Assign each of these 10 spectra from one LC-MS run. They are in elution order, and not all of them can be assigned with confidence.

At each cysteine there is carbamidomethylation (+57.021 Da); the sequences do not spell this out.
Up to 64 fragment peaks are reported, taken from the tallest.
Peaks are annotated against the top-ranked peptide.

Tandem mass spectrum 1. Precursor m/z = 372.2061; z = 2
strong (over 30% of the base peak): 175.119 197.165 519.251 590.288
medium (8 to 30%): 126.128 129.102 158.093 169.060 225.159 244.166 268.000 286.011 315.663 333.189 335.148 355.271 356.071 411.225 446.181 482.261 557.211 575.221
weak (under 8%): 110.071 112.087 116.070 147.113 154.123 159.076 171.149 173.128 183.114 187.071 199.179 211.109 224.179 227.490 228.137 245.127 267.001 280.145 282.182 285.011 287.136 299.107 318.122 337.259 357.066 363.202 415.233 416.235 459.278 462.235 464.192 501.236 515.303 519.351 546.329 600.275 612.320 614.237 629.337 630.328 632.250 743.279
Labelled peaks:
- 175.119: y1 +R
- 333.189: y3 +AS
- 411.225: b4
- 482.261: b5 +A
- 158.093: y1-NH3
- 245.127: y2-NH3
- 363.202: precursor-H2O++
- 112.087: imm R-NH3
Assignment: [Acetyl]-SPALASR, probability 90%
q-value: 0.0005; Observed mass: 742.398 Da; Order not fixed by the main ion series: S1-L4

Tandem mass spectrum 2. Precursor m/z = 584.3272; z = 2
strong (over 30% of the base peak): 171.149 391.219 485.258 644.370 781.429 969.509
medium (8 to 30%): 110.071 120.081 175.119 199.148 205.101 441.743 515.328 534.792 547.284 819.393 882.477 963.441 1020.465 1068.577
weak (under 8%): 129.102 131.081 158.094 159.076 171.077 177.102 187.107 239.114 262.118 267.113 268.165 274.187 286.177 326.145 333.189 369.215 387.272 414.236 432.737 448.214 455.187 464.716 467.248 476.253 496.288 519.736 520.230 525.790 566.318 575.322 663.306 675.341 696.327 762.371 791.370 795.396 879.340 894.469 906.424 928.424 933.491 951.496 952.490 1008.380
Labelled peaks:
- 175.119: y1 +R
- 274.187: y2 +V
- 387.272: y3 +I
- 515.328: y4 +Q
- 644.370: y5 +E
- 781.429: y6 +H
- 391.219: y6++
- 882.477: y7 +T
- 441.743: y7++
- 969.509: y8 +S
- 485.258: y8++
- 1068.577: y9 +V
- 534.792: y9++
- 286.177: b3 +VVS
- 894.469: b8
- 158.094: y1-NH3
- 432.737: y7-H2O++
- 951.496: y8-H2O
- 952.490: y8-NH3
- 476.253: y8-H2O++
- 525.790: y9-H2O++
- 268.165: b3-H2O
- 369.215: b4-H2O
- 171.149: a2
- 575.322: precursor-H2O++
- 187.107: internal VS
- 239.114: internal TH
- 326.145: internal STH
- 455.187: internal STHE
- 110.071: imm H
Assignment: VVSTHEQIVR, probability 98%
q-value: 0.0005; Observed mass: 1166.640 Da; Order not fixed by the main ion series: none

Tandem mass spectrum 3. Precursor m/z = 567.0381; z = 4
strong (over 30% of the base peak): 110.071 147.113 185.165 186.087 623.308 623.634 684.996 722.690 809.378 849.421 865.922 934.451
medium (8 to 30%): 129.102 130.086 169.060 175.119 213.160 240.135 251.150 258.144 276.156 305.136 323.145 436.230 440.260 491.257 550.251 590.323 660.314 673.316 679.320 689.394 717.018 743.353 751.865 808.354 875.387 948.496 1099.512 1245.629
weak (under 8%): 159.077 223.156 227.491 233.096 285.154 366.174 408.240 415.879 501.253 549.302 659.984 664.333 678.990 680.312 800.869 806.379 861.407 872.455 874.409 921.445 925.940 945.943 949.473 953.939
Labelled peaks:
- 147.113: y1 +K
- 276.156: y2 +E
- 1245.629: y10
- 415.879: y10+++
- 751.865: y12++ +QE
- 809.378: y13++ +D
- 865.922: y14++ +L
- 934.451: y15++ +H
- 684.996: y17+++ +GQ
- 722.690: y18+++ +L
- 213.160: b2 +VL
- 129.102: y1-H2O
- 130.086: y1-NH3
- 258.144: y2-H2O
- 679.320: y11-NH3++
- 743.353: y12-NH3++
- 800.869: y13-NH3++
- 925.940: y15-NH3++
- 185.165: a2
- 186.087: internal GQ
- 223.156: internal HL-CO
- 251.150: internal HL
- 323.145: internal GQH
- 366.174: internal HLD
- 436.230: internal LGQH
- 110.071: imm H
Assignment: VLGQHLDQEPAKREEQMEK, probability 99%
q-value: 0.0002; Observed mass: 2264.123 Da; Order not fixed by the main ion series: G3-Q4, Q8-E9, P10-M17

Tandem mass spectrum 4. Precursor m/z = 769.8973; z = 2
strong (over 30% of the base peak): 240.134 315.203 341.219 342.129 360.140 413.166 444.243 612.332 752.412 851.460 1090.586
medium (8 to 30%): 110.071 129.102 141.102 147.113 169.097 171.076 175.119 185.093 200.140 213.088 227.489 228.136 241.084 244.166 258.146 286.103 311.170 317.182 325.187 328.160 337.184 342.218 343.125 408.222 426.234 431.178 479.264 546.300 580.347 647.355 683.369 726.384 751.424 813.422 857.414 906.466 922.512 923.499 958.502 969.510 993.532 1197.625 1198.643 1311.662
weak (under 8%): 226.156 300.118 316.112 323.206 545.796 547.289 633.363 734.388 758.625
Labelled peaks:
- 147.113: y1 +K
- 969.510: y10
- 1311.662: y13 +DNL
- 228.136: b2 +NI
- 726.384: b7
- 813.422: b8 +S
- 129.102: y1-H2O
- 258.146: y2-NH3
- 200.140: a2
- 110.071: imm H
Assignment: NIDNLGVSGGSLHQK, probability 90%
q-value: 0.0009; Observed mass: 1537.780 Da; Order not fixed by the main ion series: N1-I2, D3-L5, G6-V7, G9-Q14

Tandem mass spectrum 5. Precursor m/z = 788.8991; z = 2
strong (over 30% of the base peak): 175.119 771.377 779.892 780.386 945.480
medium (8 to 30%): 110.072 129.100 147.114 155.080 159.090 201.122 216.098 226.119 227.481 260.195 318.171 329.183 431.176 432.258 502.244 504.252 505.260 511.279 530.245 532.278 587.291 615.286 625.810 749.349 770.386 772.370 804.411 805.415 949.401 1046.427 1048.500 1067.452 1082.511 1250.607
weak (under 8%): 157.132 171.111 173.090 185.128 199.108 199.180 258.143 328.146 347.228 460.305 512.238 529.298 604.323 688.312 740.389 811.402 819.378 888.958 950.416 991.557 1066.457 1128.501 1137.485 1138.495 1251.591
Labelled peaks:
- 175.119: y1 +R
- 432.258: y4 +LSG
- 749.349: y7 +MAD
- 945.480: y9 +PV
- 1250.607: y12 +PAH
- 625.810: y12++
- 226.119: b2 +QP
- 615.286: b6-NH3
- 811.402: b8-NH3
- 1128.501: b11-NH3
- 779.892: precursor-H2O++
- 780.386: precursor-NH3++
- 258.143: internal LSG
- 504.252: internal PTPAH
- 110.072: imm H
Assignment: QPTPAHPVMADLSGR, probability 90%
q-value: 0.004; Observed mass: 1575.784 Da; Order not fixed by the main ion series: Q1-P2, P4-H6, P7-V8, M9-D11, L12-G14

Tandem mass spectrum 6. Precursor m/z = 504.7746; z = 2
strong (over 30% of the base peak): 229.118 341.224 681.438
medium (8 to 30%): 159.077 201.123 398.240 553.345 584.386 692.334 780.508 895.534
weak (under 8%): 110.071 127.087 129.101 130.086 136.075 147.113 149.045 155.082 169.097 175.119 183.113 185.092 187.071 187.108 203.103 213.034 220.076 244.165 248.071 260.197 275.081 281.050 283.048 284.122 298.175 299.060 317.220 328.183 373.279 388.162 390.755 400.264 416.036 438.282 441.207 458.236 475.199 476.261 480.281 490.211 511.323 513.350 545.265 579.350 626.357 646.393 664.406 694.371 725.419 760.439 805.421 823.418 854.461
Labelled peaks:
- 147.113: y1 +K
- 244.165: y2 +P
- 398.240: y4 +PG
- 511.323: y5 +I
- 725.419: y7 +VD
- 854.461: y8 +E
- 476.261: y9++ +P
- 155.082: b2 +GP
- 284.122: b3 +E
- 129.101: y1-H2O
- 130.086: y1-NH3
- 127.087: a2
Assignment: GPEVDIPGPK, probability 90%
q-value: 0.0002; Observed mass: 1007.535 Da; Order not fixed by the main ion series: V4-D5, P7-G8
Probable co-eluting peptide: IDVPALRPK [z=2] - b2 229.118, y3 400.264, y4 513.350, y5 584.386, y6 681.438, y7 780.508, y8 895.534

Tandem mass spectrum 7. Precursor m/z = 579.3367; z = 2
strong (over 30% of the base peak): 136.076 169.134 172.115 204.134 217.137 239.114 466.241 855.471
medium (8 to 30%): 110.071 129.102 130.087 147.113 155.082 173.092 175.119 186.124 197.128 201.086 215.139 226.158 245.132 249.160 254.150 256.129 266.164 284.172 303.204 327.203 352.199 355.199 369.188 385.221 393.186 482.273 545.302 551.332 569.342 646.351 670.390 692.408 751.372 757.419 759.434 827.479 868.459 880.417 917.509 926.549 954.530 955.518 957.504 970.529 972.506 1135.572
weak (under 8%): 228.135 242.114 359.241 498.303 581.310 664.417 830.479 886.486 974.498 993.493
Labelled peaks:
- 147.113: y1 +K
- 204.134: y2 +G
- 303.204: y3 +V
- 369.188: b3 +RPD
- 482.273: b4 +I
- 692.408: b6 +PI
- 855.471: b7 +Y
- 129.102: y1-H2O
- 130.087: y1-NH3
- 186.124: y2-H2O
- 664.417: a6
- 827.479: a7
- 136.076: imm Y
Assignment: RPDIPIYVGK, probability 99%
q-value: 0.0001; Observed mass: 1156.659 Da; Order not fixed by the main ion series: R1-D3, P5-I6

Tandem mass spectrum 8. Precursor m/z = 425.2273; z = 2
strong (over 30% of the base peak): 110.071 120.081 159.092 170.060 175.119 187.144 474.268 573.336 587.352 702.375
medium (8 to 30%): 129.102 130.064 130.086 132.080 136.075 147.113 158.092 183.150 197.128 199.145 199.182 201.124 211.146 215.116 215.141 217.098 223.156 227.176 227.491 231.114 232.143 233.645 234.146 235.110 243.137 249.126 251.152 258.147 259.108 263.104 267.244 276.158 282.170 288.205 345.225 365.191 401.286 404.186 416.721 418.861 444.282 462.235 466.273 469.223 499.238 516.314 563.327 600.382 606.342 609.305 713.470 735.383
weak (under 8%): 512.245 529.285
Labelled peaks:
- 175.119: y1 +R
- 232.143: y2 +G
- 345.225: y3 +I
- 474.268: y4 +E
- 587.352: y5 +I
- 702.375: y6 +D
- 263.104: b2 +FD
- 158.092: y1-NH3
- 215.116: y2-NH3
- 235.110: a2
- 120.081: imm F
Assignment: FDIEIGR, probability 50%; FDIELGR, probability 50%
The sequence fits with Ile and with Leu.
Observed mass: 848.440 Da

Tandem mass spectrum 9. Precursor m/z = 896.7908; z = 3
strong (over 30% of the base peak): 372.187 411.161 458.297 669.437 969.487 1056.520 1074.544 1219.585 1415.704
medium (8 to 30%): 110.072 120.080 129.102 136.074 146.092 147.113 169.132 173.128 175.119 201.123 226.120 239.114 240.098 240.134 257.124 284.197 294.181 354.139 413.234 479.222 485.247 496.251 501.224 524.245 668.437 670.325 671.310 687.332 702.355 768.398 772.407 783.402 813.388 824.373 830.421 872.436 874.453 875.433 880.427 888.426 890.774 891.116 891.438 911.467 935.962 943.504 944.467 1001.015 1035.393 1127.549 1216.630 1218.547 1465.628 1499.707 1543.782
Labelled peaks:
- 175.119: y1 +R
- 872.436: y7
- 969.487: y8 +P
- 485.247: y8++
- 1056.520: y9 +S
- 1219.585: y10 +Y
- 1415.704: y12 +PV
- 772.407: y13++ +K
- 944.467: y16++ +QTD
- 1001.015: y17++ +I
- 1074.544: y18++ +F
- 1216.630: y21++ +NGI
- 257.124: b2 +QQ
- 935.962: y16-NH3++
- 239.114: b2-H2O
- 240.098: b2-NH3
- 354.139: b3-NH3
- 411.161: b4-NH3
- 524.245: b5-NH3
- 670.325: b6-H2O
- 671.310: b6-NH3
- 911.467: b8-H2O
- 1127.549: b10-H2O
- 891.116: precursor-NH3+++
- 110.072: imm H
- 120.080: imm F
- 136.074: imm Y
Assignment: QQNGIFIQTDKPVYSPGQEVHFR, probability 99%
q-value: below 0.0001; Observed mass: 2687.351 Da; Order not fixed by the main ion series: N3-I5, Q8-D10, P12-V13, G17-F22

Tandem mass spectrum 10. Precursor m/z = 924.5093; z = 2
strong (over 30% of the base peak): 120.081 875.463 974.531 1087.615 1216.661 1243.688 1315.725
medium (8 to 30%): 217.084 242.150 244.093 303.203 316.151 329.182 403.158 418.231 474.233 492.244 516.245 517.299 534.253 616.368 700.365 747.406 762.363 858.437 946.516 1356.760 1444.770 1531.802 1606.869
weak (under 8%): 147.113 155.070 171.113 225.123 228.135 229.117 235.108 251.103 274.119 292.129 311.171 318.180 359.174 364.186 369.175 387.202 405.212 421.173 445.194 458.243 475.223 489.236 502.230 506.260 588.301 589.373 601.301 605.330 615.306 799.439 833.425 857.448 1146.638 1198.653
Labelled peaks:
- 589.373: y5
- 946.516: y8 +LED
- 1146.638: y10 +SI
- 1243.688: y11 +P
- 1606.869: y14 +SYL
- 242.150: b2 +LQ
- 329.182: b3 +S
- 492.244: b4 +Y
- 605.330: b5 +L
- 225.123: b2-NH3
- 311.171: b3-H2O
- 474.233: b4-H2O
- 475.223: b4-NH3
- 588.301: b5-NH3
- 364.186: internal SYL
Assignment: LQSYLPSILEDITSIR, probability 99%
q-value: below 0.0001; Observed mass: 1847.004 Da; Order not fixed by the main ion series: L1-Q2, S7-I8, L9-D11, I12-R16

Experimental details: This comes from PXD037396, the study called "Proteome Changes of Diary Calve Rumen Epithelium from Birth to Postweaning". The sample derives from Bos taurus. Experimental condition: strain: Holstein; material: rumen epithelium. Protease: trypsin. The mass spectrometer used was Q Exactive HF, with HCD as the fragmentation method.